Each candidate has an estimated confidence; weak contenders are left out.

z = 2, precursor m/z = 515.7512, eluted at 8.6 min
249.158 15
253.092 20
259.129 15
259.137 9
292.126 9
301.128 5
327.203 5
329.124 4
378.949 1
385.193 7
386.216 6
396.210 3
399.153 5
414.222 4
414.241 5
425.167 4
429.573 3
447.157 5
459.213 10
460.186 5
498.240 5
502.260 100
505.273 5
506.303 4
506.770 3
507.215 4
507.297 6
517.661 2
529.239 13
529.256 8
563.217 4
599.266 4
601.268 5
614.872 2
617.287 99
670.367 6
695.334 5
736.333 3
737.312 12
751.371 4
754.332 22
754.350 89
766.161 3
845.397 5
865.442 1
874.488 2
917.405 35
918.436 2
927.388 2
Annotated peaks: 249.158 a2, 253.092 internal HD, 259.137 y2-NH3, 301.128 internal YH, 386.216 a3, 396.210 b3-H2O, 414.222 b3, 459.213 y7 2+, 502.260 y4, 529.239 b4, 617.287 y5, 736.333 y6-H2O, 737.312 b6-H2O, 754.350 y6, 917.405 y7
Top candidate: IYHDPETR
Confidence in the match: confident, 99%
Other possibilities: none
Modified residues: none
Elemental formula: C45H67N13O15
Theoretical neutral mass: 1029.4880 Da
Precursor error: -0.1 ppm
Explained intensity: 71%

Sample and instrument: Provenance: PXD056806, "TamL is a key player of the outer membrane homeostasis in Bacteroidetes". Sample species: Flavobacterium johnsoniae. Protein digestion was performed with trypsin. Note that the instrument was timsTOF Pro.